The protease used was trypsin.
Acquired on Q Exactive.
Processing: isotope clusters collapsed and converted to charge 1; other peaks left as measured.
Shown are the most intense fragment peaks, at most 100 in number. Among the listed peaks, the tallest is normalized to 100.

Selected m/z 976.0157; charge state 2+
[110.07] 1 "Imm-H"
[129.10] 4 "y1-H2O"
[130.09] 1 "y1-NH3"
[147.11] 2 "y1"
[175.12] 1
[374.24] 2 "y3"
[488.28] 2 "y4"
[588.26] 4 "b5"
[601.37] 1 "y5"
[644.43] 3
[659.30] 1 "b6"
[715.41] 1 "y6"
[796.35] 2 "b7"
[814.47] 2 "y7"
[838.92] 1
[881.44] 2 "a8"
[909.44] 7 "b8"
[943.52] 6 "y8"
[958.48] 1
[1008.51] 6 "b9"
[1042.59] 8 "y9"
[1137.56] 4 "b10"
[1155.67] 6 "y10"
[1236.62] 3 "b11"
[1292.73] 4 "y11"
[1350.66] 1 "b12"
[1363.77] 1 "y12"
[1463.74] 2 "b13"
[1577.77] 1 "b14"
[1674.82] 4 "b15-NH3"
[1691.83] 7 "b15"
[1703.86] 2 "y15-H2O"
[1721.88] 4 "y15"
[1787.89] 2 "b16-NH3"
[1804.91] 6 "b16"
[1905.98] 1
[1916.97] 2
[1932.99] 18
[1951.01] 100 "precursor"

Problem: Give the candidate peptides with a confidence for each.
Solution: TKENDAHLVEVNLNNIK
Est. probability: 0.99

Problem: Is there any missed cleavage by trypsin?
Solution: Yes: after K2 (1 in all).

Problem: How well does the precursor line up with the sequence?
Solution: We calculate m/z 976.0158, so the error is -0.1 ppm.

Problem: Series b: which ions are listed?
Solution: b5, b6, b7, b8, b9, b10, b11, b12, b13, b14, b15 and b16.

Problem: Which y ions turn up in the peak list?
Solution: y1, y3, y4, y5, y6, y7, y8, y9, y10, y11, y12 and y15.